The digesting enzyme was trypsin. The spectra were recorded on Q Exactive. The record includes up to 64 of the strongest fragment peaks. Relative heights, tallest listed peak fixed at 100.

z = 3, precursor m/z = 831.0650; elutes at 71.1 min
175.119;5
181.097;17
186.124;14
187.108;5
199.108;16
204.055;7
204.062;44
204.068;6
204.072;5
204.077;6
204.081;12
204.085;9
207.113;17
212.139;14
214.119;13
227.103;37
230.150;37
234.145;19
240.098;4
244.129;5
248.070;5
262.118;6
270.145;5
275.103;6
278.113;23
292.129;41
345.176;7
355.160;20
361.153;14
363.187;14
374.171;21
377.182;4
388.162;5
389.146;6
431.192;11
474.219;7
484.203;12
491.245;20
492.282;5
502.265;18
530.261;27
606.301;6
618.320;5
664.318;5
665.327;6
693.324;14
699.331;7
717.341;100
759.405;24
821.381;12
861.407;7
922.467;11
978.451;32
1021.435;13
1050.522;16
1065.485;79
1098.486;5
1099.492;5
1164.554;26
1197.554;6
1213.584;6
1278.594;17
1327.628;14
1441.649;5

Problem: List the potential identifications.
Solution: TKPEFGVYQYNVSFNPEQESK (99%)

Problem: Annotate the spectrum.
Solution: 186.124 [internal NV-CO]; 187.108 [internal VS]; 199.108 [internal PE-CO]; 212.139 [b2-H2O]; 214.119 [internal NV]; 227.103 [internal PE]; 230.150 [b2]; 234.145 [y2]; 262.118 [internal FN]; 278.113 [internal YN]; 292.129 [internal YQ]; 345.176 [y3-H2O]; 355.160 [internal PEQ]; 363.187 [y3]; 374.171 [internal PEF]; 377.182 [internal YNV]; 431.192 [internal PEFG]; 474.219 [y4-NH3]; 484.203 [internal PEQE]; 491.245 [y4]; 502.265 [internal KPEF]; 530.261 [internal PEFGV]; 664.318 [b11^2]; 693.324 [internal PEFGVY]; 699.331 [y6-H2O]; 717.341 [y6]; 759.405 [b7]; 922.467 [b8]; 978.451 [y8]; 1050.522 [b9]; 1065.485 [y9]; 1164.554 [y10]; 1213.584 [b10]; 1278.594 [y11]; 1327.628 [b11]; 1441.649 [y12]